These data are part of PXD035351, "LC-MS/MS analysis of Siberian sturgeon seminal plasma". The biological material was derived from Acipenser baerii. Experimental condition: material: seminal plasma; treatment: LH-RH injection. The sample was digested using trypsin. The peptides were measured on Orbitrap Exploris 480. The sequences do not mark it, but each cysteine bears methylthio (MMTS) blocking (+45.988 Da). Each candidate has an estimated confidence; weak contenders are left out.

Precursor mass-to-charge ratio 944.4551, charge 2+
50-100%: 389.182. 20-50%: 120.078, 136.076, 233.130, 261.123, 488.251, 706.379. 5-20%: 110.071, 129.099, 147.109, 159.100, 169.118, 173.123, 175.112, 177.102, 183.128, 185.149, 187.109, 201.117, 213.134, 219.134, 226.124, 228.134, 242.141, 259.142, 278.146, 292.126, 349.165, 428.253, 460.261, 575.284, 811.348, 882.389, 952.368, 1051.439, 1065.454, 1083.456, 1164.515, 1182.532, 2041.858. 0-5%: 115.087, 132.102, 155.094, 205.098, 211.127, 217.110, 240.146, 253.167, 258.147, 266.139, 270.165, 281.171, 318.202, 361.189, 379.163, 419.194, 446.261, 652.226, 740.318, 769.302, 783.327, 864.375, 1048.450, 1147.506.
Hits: {"YAGTLCRNGTVTESITR": "fairly confident"}
PTMs: only the fixed ones | Elemental formula: C77H130N24O27S2 | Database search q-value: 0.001 | Measured neutral mass: 1886.896 Da
Ion assignments: 292.13 [b3], 811.35 [b7], 1083.46 [b10], 1182.53 [b11], 1065.45 [b10-H2O], 1164.52 [b11-H2O], 136.08 [Y immonium]